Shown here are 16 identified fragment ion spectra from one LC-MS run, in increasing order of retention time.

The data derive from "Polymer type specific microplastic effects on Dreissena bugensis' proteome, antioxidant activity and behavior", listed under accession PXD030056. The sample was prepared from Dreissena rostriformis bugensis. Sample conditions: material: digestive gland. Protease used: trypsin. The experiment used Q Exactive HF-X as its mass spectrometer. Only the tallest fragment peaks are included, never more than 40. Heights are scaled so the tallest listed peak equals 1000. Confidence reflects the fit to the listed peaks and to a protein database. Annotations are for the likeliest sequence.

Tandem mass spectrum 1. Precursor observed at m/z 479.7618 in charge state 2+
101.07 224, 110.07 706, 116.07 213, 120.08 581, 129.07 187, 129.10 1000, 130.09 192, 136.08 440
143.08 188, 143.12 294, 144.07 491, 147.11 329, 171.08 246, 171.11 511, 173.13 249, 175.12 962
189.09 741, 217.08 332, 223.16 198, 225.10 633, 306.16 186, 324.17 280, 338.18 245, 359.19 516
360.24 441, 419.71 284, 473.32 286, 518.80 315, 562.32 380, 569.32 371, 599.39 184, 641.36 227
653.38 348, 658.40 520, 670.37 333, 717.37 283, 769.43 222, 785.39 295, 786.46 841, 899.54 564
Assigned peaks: 175.12 = y1; 717.37 = y6; 359.19 = y6++; 171.11 = b2; 653.38 = y6-CH4SO; 143.12 = a2
Likeliest peptide: VAAPNM(ox)ALR
Chance of being right: 90%
Other candidates: none
Likely interfering peptide: DTVSHIQGQIGKR, charge 3, m/z 480.26; its peaks: 217.08 = b2; 360.24 = y3; 473.32 = y4; 658.40 = y6; 786.46 = y7; 899.54 = y8

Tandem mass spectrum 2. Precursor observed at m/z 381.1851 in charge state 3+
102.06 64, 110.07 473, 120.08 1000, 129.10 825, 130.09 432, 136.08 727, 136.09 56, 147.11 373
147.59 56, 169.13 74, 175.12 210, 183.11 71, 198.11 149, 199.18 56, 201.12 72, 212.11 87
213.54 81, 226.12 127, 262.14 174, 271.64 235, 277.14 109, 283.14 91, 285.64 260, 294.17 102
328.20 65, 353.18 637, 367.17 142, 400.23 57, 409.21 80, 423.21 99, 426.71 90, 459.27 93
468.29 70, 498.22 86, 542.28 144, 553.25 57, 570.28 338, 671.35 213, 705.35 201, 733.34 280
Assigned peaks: 147.11 = y1; 262.14 = y2; 409.21 = y3; 294.17 = b2; 147.59 = b2++; 423.21 = b3; 212.11 = b3++; 570.28 = b4; 285.64 = b4++; 733.34 = b5; 367.17 = b5++; 498.22 = b7++; 129.10 = y1-H2O; 130.09 = y1-NH3; 277.14 = b2-NH3; 553.25 = b4-NH3; 542.28 = a4; 705.35 = a5; 102.06 = E immonium; 110.07 = H immonium; 120.08 = F immonium; 136.08 = Y immonium
Likeliest peptide: HREFYFDK
Chance of being right: 99%
Other candidates: none

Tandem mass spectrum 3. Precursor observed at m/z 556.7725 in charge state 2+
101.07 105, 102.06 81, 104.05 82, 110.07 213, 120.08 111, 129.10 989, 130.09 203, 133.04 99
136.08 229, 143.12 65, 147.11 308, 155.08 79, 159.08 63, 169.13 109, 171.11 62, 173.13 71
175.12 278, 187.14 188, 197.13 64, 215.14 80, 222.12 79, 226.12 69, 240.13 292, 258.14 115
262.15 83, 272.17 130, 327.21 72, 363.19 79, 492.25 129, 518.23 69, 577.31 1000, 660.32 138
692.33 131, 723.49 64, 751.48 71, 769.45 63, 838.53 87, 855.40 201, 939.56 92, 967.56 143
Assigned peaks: 175.12 = y1; 577.31 = y5; 692.33 = y6; 855.40 = y7; 492.25 = y8++; 258.14 = b2; 240.13 = b2-H2O; 518.23 = b4-H2O; 102.06 = a1; 159.08 = int SA; 120.08 = F immonium; 136.08 = Y immonium
Likeliest peptide: EKYDPSAFR
Chance of being right: 99%
Other candidates: none

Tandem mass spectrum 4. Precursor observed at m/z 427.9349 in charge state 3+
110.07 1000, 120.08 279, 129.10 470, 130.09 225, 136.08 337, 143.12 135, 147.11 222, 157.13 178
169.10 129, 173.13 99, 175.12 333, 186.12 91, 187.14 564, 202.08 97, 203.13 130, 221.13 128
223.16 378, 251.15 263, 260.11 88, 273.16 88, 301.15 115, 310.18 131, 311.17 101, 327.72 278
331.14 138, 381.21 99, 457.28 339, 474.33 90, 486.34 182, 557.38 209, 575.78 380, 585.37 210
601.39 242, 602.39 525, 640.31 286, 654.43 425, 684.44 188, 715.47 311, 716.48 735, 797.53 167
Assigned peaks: 147.11 = y1; 457.28 = y4; 585.37 = y5; 684.44 = y6; 797.53 = y7; 129.10 = y1-H2O; 130.09 = y1-NH3; 311.17 = b4-H2O; 157.13 = a2
Likeliest peptide: IASGGVIVKPNVK
Chance of being right: 90%
Other candidates: none

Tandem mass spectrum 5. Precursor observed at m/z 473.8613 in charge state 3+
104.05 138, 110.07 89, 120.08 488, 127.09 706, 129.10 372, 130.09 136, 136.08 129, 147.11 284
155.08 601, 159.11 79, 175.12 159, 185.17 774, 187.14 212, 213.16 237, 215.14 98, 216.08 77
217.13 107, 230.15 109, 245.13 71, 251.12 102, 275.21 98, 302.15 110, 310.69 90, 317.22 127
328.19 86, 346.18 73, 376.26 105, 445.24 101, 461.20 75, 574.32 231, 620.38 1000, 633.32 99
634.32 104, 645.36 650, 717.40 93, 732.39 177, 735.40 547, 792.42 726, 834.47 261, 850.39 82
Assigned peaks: 147.11 = y1; 634.32 = y5; 850.39 = y7; 129.10 = y1-H2O; 130.09 = y1-NH3; 251.12 = a2; 104.05 = M immonium; 120.08 = F immonium
Likeliest peptide: MFC(cam)MTDDRTDK
Chance of being right: 90%
Other candidates: none
Likely interfering peptide: IVDPFTKK, charge 2, m/z 474.28; its peaks: 213.16 = b2; 275.21 = y2; 376.26 = y3; 620.38 = y5; 735.40 = y6; 834.47 = y7

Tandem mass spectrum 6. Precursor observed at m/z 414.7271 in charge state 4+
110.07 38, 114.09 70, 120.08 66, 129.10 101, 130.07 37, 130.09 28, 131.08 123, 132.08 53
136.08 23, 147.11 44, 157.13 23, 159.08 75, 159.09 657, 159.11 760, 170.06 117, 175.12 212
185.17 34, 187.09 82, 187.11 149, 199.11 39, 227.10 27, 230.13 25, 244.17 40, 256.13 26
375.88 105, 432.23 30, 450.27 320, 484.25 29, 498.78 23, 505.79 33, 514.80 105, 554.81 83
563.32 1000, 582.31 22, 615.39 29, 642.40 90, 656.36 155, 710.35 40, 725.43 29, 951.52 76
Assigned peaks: 175.12 = y1; 642.40 = y5; 450.27 = y7++; 514.80 = y8++; 563.32 = y9++; 375.88 = y9+++; 656.36 = y10++; 187.11 = b2; 505.79 = y8-H2O++; 554.81 = y9-NH3++; 256.13 = b3-H2O; 159.11 = a2; 131.08 = int SA-CO; 159.08 = int SA; 199.11 = int PE-CO; 227.10 = int PE; 484.25 = int PETR; 710.35 = int PETRPE; 159.09 = W immonium
Likeliest peptide: SVSAWPETRPEIKR
Chance of being right: 99%
Other candidates: none

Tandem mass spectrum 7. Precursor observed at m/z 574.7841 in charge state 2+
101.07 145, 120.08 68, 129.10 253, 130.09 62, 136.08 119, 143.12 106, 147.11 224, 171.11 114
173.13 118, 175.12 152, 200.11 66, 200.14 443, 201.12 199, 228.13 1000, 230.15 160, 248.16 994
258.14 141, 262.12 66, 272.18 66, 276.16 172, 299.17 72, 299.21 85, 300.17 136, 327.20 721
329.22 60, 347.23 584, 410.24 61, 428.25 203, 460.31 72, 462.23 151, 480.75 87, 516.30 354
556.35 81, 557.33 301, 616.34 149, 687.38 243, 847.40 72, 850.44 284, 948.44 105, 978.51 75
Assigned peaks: 175.12 = y1; 516.30 = y4; 847.40 = y7; 948.44 = y8; 201.12 = b2; 173.13 = a2
Likeliest peptide: VTTTDDPMIR
Chance of being right: 90%
Other candidates: none
Likely interfering peptide: VAQYAAQLER, charge 2, m/z 574.81; its peaks: 171.11 = b2; 299.17 = b3; 462.23 = b4; 616.34 = y5; 687.38 = y6; 850.44 = y7; 978.51 = y8

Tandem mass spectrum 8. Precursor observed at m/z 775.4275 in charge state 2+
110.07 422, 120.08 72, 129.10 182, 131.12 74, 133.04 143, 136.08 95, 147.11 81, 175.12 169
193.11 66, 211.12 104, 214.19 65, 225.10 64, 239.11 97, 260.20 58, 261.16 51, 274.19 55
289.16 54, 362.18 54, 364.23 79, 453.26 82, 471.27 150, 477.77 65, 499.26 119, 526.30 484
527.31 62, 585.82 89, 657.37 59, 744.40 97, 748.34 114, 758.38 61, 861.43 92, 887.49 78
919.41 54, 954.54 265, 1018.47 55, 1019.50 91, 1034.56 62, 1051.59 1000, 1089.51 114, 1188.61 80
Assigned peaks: 175.12 = y1; 657.37 = y6; 954.54 = y9; 477.77 = y9++; 1051.59 = y10; 526.30 = y10++; 261.16 = b2; 499.26 = b4; 1034.56 = y10-NH3; 585.82 = y11-H2O++; 471.27 = a4; 211.12 = int TH-CO; 239.11 = int TH; 110.07 = H immonium; 120.08 = F immonium
Likeliest peptide: FITHPPTVLSPNAR
Chance of being right: 90%
Other candidates: none

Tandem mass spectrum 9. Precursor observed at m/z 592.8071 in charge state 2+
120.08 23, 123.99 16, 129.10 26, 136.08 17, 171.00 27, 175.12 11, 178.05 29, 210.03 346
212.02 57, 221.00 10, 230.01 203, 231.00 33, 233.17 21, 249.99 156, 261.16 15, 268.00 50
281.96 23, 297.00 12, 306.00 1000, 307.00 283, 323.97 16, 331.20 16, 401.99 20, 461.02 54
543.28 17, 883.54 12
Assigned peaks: 331.20 = y3; 543.28 = y5; 261.16 = b2; 129.10 = y1-H2O; 233.17 = a2; 120.08 = F immonium
Likeliest peptide: LFFPHPDPSK
Chance of being right: 90%
Other candidates: none

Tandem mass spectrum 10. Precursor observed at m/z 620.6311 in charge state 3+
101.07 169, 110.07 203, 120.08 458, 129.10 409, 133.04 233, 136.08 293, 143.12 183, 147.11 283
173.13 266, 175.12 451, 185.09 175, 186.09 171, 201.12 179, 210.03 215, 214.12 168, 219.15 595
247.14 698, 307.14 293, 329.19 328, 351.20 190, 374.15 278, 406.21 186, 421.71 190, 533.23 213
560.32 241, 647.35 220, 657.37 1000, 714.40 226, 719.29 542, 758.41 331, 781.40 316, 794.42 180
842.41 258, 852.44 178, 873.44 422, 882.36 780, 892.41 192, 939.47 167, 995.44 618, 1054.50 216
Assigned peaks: 175.12 = y1; 560.32 = y5; 657.37 = y6; 329.19 = y6++; 758.41 = y7; 873.44 = y8; 214.12 = b2; 374.15 = b3; 101.07 = Q immonium; 133.04 = C(cam) immonium
Likeliest peptide: VNC(cam)VC(cam)PGTVDTPSLQGR
Chance of being right: 90%
Other candidates: none
Likely interfering peptide: VFLYADNEDR, charge 2, m/z 621.29; its peaks: 247.14 = b2; 533.23 = y4; 719.29 = y6; 882.36 = y7; 995.44 = y8

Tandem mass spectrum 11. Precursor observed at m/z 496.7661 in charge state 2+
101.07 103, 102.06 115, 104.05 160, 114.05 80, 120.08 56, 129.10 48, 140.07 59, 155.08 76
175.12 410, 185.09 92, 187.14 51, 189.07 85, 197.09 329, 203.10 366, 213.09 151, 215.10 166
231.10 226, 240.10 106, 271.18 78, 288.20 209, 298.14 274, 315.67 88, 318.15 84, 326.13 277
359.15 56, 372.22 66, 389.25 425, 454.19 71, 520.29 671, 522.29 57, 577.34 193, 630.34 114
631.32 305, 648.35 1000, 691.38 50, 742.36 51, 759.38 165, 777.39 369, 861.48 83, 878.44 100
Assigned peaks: 577.34 = y5; 691.38 = y6; 861.48 = y8; 189.07 = b2; 129.10 = y1-H2O; 104.05 = M immonium
Likeliest peptide: MGLNPGYLK
Chance of being right: 90%
Other candidates: none

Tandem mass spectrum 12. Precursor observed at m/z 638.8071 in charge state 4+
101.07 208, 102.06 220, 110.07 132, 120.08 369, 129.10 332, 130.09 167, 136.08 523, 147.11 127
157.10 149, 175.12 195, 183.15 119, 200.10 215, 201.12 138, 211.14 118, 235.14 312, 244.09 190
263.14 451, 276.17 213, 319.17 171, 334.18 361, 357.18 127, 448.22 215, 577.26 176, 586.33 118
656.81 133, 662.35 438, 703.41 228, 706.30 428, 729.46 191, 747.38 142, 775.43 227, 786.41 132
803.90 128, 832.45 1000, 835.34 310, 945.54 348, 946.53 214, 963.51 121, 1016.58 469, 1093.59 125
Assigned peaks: 175.12 = y1; 319.17 = y3; 448.22 = y4; 577.26 = y5; 706.30 = y6; 835.34 = y7; 129.10 = b2++; 357.18 = int IQD; 101.07 = Q immonium; 102.06 = E immonium; 136.08 = Y immonium
Likeliest peptide: KKYNQTIQDLEDQLEEEESGR
Chance of being right: 90%
Other candidates: none

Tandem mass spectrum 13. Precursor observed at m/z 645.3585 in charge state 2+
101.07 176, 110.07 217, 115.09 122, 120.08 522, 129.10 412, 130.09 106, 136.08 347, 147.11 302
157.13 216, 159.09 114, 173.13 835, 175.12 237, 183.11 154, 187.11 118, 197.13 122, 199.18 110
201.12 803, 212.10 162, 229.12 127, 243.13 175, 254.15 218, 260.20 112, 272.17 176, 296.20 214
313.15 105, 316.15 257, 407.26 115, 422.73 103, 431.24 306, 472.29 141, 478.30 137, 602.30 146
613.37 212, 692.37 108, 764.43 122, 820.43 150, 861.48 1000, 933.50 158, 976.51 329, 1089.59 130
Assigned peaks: 147.11 = y1; 260.20 = y2; 407.26 = y3; 478.30 = y4; 764.43 = y7; 861.48 = y8; 431.24 = y8++; 976.51 = y9; 1089.59 = y10; 201.12 = b2; 129.10 = y1-H2O; 130.09 = y1-NH3; 422.73 = y8-NH3++; 183.11 = b2-H2O; 296.20 = b3-H2O; 173.13 = a2; 212.10 = int PN; 229.12 = int LD; 313.15 = int PNT; 316.15 = int SLD; 120.08 = F immonium
Likeliest peptide: LSLDPNTAAFLK
Chance of being right: 99%
Other candidates: none

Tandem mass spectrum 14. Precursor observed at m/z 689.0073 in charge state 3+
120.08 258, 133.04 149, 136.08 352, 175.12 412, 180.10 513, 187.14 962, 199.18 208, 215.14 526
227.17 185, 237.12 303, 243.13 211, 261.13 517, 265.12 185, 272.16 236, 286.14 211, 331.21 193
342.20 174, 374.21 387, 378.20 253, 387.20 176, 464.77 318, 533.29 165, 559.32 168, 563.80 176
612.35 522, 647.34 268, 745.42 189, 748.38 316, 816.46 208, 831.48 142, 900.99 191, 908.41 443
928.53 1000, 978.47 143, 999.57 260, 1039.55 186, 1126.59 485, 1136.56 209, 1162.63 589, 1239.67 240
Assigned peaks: 175.12 = y1; 533.29 = y5; 748.38 = y7; 908.41 = y8; 272.16 = b3; 133.04 = C(cam) immonium
Likeliest peptide: TGLLSAADIDSLC(cam)TNGLGMR
Chance of being right: 90%
Other candidates: none
Likely interfering peptide: TYLSTDRDALIASVLDGVR, charge 3, m/z 689.03; its peaks: 265.12 = b2; 331.21 = y3; 378.20 = b3; 559.32 = y5; 745.42 = y7; 816.46 = y8; 1136.56 = b10

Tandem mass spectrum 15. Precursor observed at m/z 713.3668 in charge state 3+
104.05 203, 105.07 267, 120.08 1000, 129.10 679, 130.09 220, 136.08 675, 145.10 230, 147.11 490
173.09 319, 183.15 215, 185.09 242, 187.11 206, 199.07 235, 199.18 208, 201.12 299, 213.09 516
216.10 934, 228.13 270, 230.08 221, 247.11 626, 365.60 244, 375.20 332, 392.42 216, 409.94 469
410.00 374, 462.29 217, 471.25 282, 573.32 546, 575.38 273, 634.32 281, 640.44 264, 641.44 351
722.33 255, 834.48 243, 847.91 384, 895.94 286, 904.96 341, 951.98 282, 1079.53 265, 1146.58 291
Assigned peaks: 147.11 = y1; 462.29 = y4; 575.38 = y5; 834.48 = y7; 573.32 = y10++; 173.09 = b2; 471.25 = b5; 634.32 = b6; 129.10 = y1-H2O; 130.09 = y1-NH3; 145.10 = a2; 104.05 = M immonium; 136.08 = Y immonium
Likeliest peptide: TAVQAYMDLPDVC(cam)VITTLK
Chance of being right: 90%
Other candidates: none

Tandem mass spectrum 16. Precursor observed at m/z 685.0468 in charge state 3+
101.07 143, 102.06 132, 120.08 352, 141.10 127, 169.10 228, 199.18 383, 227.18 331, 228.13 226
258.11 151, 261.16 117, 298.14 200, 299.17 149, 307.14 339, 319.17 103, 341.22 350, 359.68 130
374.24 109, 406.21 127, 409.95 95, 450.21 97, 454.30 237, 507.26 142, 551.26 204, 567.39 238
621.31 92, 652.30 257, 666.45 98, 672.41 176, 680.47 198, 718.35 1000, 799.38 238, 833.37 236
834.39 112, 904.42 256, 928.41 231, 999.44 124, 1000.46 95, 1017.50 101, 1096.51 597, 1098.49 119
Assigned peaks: 307.14 = y2; 406.21 = y3; 507.26 = y4; 833.37 = y7; 904.42 = y8; 1017.50 = y9; 227.18 = b2; 454.30 = b4; 567.39 = b5; 680.47 = b6; 1000.46 = y9-NH3; 199.18 = a2; 341.22 = int IIN; 101.07 = Q immonium; 102.06 = E immonium
Likeliest peptide: LIINLLVQELANPDTVC(cam)K
Chance of being right: 98%
Other candidates: none
Likely interfering peptide: IGQLFLIAVPAEFTTM(ox)AGR, charge 3, m/z 684.37; its peaks: 299.17 = b3; 450.21 = y4; 551.26 = y5; 652.30 = y6; 672.41 = b6; 799.38 = y7; 928.41 = y8; 1096.51 = y10